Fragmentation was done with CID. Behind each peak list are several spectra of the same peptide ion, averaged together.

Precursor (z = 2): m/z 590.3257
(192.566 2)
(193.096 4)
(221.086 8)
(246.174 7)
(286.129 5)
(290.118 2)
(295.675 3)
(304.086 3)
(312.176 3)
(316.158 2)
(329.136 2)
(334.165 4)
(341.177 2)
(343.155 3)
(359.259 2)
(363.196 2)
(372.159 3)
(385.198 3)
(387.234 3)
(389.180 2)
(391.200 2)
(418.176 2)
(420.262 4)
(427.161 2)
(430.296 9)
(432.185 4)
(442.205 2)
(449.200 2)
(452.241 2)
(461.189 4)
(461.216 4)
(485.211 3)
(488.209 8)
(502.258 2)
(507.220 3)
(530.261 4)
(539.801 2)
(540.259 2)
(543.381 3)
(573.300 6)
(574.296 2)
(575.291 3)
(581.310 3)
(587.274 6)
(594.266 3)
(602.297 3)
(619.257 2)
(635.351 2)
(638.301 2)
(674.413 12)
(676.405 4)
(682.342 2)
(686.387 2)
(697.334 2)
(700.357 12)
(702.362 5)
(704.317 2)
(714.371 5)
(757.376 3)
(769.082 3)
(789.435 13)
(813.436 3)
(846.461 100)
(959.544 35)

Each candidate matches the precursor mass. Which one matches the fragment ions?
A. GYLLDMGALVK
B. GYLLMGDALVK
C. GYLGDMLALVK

C; GYLGDMLALVK. Counting the matched b and y ions gives 7 for A, 7 for B and 11 for C.

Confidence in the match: 99%
Assigned peaks: a_2 at 193.096, b_2 at 221.086, y_2 at 246.174, internal GDM at 304.086, b_3-H2O at 316.158, b_3 at 334.165, y_3 at 359.259, a_4 at 363.196, b_4 at 391.200, y_4 at 430.296, internal YLGD at 449.200, b_5-H2O at 488.209, y_5 at 543.381, prec-H2O(2+) at 581.310, b_6-H2O at 619.257, y_6 at 674.413, y_7 at 789.435, y_8 at 846.461, y_9 at 959.544